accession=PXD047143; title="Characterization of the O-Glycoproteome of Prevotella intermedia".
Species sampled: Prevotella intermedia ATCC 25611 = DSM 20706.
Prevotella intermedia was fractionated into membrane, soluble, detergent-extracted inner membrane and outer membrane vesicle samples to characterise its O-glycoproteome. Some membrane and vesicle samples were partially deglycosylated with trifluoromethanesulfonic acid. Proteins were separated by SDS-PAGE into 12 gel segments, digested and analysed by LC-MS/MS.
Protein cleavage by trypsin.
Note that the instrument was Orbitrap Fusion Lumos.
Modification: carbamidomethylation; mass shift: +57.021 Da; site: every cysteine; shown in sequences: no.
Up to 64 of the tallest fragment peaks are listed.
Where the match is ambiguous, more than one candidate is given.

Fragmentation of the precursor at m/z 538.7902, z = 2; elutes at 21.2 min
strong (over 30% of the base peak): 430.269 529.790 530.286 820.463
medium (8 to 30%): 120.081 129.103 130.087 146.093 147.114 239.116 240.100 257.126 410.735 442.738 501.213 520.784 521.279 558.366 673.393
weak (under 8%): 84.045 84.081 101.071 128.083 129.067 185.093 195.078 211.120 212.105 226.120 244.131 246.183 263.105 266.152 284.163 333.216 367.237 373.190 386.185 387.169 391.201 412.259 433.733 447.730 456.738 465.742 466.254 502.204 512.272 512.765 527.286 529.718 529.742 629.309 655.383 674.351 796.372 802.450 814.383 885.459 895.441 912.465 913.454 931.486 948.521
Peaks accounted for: 147.114: y1 +K | 246.183: y2 +V | 333.216: y3 +S | 430.269: y4 +P | 558.366: y5 +K | 673.393: y6 +D | 820.463: y7 +F | 410.735: y7^2 | 948.521: y8 +Q | 257.126: b2 +QQ | 465.742: b8^2 | 129.103: y1-18 | 130.087: y1-17 | 412.259: y4-18 | 655.383: y6-18 | 802.450: y7-18 | 466.254: y8-17^2 | 239.116: b2-18 | 240.100: b2-17 | 386.185: b3-18 | 387.169: b3-17 | 501.213: b4-18 | 629.309: b5-18 | 814.383: b7-17 | 912.465: b8-18 | 913.454: b8-17 | 456.738: b8-18^2 | 101.071: a1 | 529.790: p-18^2 | 530.286: p-17^2 | 185.093: int(PS) | 244.131: int(DK) | 263.105: int(FD) | 266.152: int(PSV-18) | 284.163: int(PSV) | 391.201: int(FDK) | 84.045: imm. Q-17 | 84.081: imm. K-17 | 120.081: imm. F
Proposed peptide: QQFDKPSVK (0.99)
PTMs: none
Elemental formula: C48H77N13O15
Calculated monoisotopic mass: 1075.5662 Da
Mass error: -0.3 ppm
Taxon: Prevotella intermedia
Observed mass: 1075.566 Da